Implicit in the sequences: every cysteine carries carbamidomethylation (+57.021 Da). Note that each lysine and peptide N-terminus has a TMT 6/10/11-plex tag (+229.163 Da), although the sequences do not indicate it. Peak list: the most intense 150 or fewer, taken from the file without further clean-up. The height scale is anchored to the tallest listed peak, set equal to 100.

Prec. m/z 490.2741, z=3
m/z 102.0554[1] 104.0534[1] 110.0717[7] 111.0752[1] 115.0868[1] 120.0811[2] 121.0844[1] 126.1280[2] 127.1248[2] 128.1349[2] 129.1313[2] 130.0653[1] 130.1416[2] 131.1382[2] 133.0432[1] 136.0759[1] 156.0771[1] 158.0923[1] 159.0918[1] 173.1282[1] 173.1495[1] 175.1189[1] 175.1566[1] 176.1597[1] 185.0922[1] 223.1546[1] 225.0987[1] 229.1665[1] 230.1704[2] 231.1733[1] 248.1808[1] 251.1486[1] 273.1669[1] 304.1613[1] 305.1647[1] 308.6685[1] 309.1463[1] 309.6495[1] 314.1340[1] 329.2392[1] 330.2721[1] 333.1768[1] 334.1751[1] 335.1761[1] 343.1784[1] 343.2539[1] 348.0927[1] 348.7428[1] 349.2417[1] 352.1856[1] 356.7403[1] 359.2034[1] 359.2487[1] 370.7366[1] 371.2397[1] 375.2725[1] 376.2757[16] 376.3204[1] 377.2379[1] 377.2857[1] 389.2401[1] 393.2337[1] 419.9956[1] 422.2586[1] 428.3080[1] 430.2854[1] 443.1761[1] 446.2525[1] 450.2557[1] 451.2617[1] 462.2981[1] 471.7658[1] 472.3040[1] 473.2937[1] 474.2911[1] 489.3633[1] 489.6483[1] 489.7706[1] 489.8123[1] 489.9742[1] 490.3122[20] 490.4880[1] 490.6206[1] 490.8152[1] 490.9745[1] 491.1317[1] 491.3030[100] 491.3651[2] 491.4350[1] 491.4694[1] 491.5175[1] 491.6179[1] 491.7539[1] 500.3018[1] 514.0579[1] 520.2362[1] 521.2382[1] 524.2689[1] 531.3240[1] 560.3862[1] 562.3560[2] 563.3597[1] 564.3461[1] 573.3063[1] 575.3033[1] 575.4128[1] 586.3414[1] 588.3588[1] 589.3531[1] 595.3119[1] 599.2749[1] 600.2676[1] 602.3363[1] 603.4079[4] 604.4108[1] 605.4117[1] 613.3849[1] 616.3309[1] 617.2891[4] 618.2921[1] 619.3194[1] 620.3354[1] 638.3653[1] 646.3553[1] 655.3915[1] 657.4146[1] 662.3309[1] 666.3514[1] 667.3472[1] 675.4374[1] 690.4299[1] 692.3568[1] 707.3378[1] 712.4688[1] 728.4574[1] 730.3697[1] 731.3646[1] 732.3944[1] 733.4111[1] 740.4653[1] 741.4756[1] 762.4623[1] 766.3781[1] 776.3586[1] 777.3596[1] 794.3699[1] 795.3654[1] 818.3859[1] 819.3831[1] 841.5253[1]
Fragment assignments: y1 376.28; y2 562.36; y3 675.44; y4 762.46; b2 450.26; b4 707.34; b5 794.37; y1-NH3 359.25; y2-NH3++ 273.17; b5-H2O 776.36; a2 422.26; a5 766.38; immonium C(cam) 133.04; immonium Y 136.08; immonium W 159.09; whole tag 230.17; reporter ion 126.13; reporter ion 127.12; reporter ion 128.13; reporter ion 129.13; reporter ion 130.14; reporter ion 131.14; whole tag isotope 231.17; b2 isotope 451.26; y2 isotope 563.36; b5-H2O isotope 777.36
Candidates:
* GYPCSLWK (prob. 98%)
Mods: only the fixed ones
Molecular formula: C63[13C]8H107N13[15N]2O16S
Mass error: +3.7 ppm
Cleavages seen: 5 of 7
Protein: Sulfhydryl oxidase (Qsox2, D3ZP13)
Location: 471-478
Organism: Rattus norvegicus
Observed mass: 1467.800 Da
Residues the ladder does not order: G1-Y2, P3-C4

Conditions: Source organism: Rattus norvegicus. Experimental condition: material: adenohypophysis; multiplexed conditions: negative control and GnRH (gonadorelin) treated. Digested with trypsin. Instrument: Q Exactive HF (fragmentation by HCD).